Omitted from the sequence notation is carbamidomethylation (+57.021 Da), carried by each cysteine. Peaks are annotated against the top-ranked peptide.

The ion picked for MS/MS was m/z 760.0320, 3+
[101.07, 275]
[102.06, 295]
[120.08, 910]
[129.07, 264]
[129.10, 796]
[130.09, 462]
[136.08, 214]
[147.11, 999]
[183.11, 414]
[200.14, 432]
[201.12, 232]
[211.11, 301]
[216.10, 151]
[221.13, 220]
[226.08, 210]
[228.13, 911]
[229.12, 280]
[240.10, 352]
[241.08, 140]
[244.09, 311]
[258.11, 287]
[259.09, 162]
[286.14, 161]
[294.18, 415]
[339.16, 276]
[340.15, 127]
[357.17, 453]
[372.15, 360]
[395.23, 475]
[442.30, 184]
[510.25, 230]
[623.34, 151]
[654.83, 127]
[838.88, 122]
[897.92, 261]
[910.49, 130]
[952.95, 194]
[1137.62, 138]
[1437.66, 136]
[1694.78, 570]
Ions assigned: y1 at 147.11, b2 at 228.13, imm(F) at 120.08, y1-H2O at 129.10, y14 at 1694.78, y3 at 395.23, y1-NH3 at 130.09, b3 at 357.17, a2 at 200.14, y2 at 294.18, NEQ internal at 372.15, EQ-H2O internal at 240.10, NE internal at 244.09, b2-NH3 at 211.11, imm(E) at 102.06, EQ internal at 258.11, VE internal at 229.12, b3-H2O at 339.16, imm(Q) at 101.07, VE-CO internal at 201.12, y4 at 510.25, NE-H2O internal at 226.08, y16-NH3 2+ at 952.95, EE internal at 259.09, NE-CO internal at 216.10, y5 at 623.34, EE-H2O internal at 241.08, b3-NH3 at 340.15, y14-H2O 2+ at 838.88
Call: INEQVEEEANDRDILDTFK, 0.90
Modified residues: none
Monoisotopic mass: 2277.0761 Da
Precursor error: -0.8 ppm
Cleavages seen: 8 of 18
Measured neutral mass: 2277.074 Da
Termini: one end was not made by the enzyme
Order taken from the database: I1-N2, Q4-V5, E6-I14

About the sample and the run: Comparative genomics of bovine digital dermatitis treponemes, human treponemes and a bovine gastrointestinal treponeme, supported by shotgun proteomics of the sequenced strains grown in routine culture. Proteomes were used to confirm expression of genes unique to bovine strains, such as the phosphate utilisation cluster and the mannuronic acid sugar pathway. Conditions of this sample: material: cell pellet. Protease: trypsin. Spectrometer: Q Exactive.